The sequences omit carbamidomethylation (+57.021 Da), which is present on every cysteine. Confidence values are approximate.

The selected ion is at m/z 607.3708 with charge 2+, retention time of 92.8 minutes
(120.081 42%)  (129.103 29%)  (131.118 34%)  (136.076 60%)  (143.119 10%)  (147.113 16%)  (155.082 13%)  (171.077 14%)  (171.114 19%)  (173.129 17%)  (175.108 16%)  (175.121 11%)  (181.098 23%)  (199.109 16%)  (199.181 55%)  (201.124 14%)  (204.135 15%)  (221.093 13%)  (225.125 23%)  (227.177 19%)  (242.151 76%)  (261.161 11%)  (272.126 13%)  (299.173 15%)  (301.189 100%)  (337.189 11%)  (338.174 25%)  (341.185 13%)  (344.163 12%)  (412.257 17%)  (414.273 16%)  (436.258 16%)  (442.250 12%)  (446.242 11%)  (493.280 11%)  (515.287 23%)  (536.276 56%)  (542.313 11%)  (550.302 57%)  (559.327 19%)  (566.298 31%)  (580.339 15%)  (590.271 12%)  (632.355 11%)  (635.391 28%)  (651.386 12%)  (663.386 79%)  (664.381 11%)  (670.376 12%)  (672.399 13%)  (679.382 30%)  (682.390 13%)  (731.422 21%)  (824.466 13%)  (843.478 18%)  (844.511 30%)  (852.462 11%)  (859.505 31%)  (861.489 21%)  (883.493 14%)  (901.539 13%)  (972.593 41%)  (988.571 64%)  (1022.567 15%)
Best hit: LQLGLQFLPGK
Assignment confidence: very strong
Modified residues: none; Monoisotopic mass: 1212.7230 Da; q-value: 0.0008; Neutral mass: 1212.727 Da
Peaks accounted for: 120.08: immonium F | 129.10: y1-H2O | 147.11: y1 | 204.14: y2 | 225.13: b2-NH3 | 242.15: b2 | 299.17: internal QLG | 301.19: y3 | 412.26: b4 | 414.27: y4 | 446.24: internal GLQF | 542.31: y10-NH3^2 | 635.39: b6-H2O | 859.51: y8 | 972.59: y9

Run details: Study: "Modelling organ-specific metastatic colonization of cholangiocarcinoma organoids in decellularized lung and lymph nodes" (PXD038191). Biological source: Homo sapiens. The sample: material: decellularized lung tissue. Proteolysis was carried out with trypsin. Mass spectrometer Orbitrap Fusion Lumos, fragmentation HCD.